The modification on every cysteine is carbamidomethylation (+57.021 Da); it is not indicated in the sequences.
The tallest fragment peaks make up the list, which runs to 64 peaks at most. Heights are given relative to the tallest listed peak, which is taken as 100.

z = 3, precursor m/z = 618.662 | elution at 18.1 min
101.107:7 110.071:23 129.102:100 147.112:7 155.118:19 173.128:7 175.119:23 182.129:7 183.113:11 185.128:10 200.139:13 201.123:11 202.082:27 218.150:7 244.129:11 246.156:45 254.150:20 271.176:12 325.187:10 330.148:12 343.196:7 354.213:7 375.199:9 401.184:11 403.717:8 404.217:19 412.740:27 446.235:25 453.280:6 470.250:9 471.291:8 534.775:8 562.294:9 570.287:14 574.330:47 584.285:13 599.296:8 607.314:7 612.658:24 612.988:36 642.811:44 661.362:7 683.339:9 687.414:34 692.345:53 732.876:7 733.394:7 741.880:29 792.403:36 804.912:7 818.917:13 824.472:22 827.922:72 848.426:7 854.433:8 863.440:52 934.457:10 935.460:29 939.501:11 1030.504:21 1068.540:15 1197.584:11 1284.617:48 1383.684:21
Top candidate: KAATVVSEEDHLKAEAR
Probability correct: 99%
Molecular formula: C78H132N24O28
Calculated mass: 1852.9643 Da
Explained intensity: 75%
Backbone bonds with an ion: 16 of 16
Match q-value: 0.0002
Protein: Ryanodine receptor 2 (RYR2, Q92736)
Residues: 3329-3345
Organism: Homo sapiens
Labelled peaks:
101.107 7 a1
110.071 23 H immonium
129.102 100 none
147.112 7 none
155.118 19 none
173.128 7 int(TV-CO)
175.119 23 y1
182.129 7 b2-H2O
183.113 11 b2-NH3
185.128 10 none
200.139 13 b2
201.123 11 int(TV)
202.082 27 none
218.150 7 none
244.129 11 int(AAT)
246.156 45 y2
254.150 20 b3-NH3
271.176 12 b3
325.187 10 none
330.148 12 none
343.196 7 int(AATV)
354.213 7 b4-H2O
375.199 9 y3
401.184 11 none
403.717 8 none
404.217 19 none
412.740 27 y7 2+
446.235 25 y4
453.280 6 b5-H2O
470.250 9 y8 2+
471.291 8 b5
534.775 8 y9 2+
562.294 9 none
570.287 14 none
574.330 47 y5
584.285 13 b11 2+
599.296 8 y10 2+
607.314 7 none
612.658 24 precursor-H2O 3+
612.988 36 precursor-NH3 3+
642.811 44 y11 2+
661.362 7 none
683.339 9 y12-H2O 2+
687.414 34 y6
692.345 53 y12 2+
732.876 7 y13-H2O 2+
733.394 7 none
741.880 29 y13 2+
792.403 36 y14 2+
804.912 7 b15 2+
818.917 13 y15-H2O 2+
824.472 22 y7
827.922 72 y15 2+
848.426 7 none
854.433 8 y16-H2O 2+
863.440 52 y16 2+
934.457 10 none
935.460 29 none
939.501 11 y8
1030.504 21 b10
1068.540 15 y9
1197.584 11 y10
1284.617 48 y11
1383.684 21 y12

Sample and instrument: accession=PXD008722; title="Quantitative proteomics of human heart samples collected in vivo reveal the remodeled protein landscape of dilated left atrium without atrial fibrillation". The sample was prepared from Homo sapiens. Experimental condition: material: right atrium biopsy; clinical group: mitral valve regurgitation; fraction: 1. Proteolysis was carried out with trypsin. Spectra were recorded on Q Exactive using HCD fragmentation.